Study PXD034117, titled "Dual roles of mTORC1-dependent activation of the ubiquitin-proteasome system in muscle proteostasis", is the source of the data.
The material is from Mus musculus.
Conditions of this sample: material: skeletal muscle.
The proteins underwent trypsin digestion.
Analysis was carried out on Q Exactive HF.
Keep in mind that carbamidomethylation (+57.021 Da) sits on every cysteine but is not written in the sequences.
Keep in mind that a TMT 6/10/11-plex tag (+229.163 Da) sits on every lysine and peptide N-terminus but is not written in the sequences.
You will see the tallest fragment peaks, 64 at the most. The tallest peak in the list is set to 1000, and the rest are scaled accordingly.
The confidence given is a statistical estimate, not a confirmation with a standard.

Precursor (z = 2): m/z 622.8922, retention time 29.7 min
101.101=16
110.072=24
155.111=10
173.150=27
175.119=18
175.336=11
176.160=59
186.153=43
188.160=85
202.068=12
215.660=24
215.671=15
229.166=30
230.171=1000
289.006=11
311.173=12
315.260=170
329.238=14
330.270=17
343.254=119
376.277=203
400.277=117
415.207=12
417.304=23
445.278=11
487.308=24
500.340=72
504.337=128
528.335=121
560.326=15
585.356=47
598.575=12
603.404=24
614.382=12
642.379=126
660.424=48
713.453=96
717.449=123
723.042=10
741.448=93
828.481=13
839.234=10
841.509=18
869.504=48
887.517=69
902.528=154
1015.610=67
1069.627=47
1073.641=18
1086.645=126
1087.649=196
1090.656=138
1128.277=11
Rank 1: LGQGGVQK
Chance of being right: 99%
Alternative assignments: -
Modified residues: only the fixed ones
Elemental formula: C49[13C]8H99N13[15N]2O15
Calculated monoisotopic mass: 1243.7654 Da
Precursor error: +3.6 ppm
Share of listed intensity explained: 70%
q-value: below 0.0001
Protein: Complement C3 (C3, P01027)
Residues the ladder does not order: none
Fragment matches:
230.17 → cleaved tag
315.26 → a1
343.25 → b1
376.28 → y1
400.28 → b2
487.31 → y2-NH3
500.34 → a3
504.34 → y2
528.34 → b3
585.36 → b4
603.40 → y3
614.38 → precursor-NH3++
642.38 → b5
660.42 → y4
713.45 → a6
717.45 → y5
741.45 → b6
828.48 → y6-NH3
841.51 → a7
869.50 → b7
902.53 → y7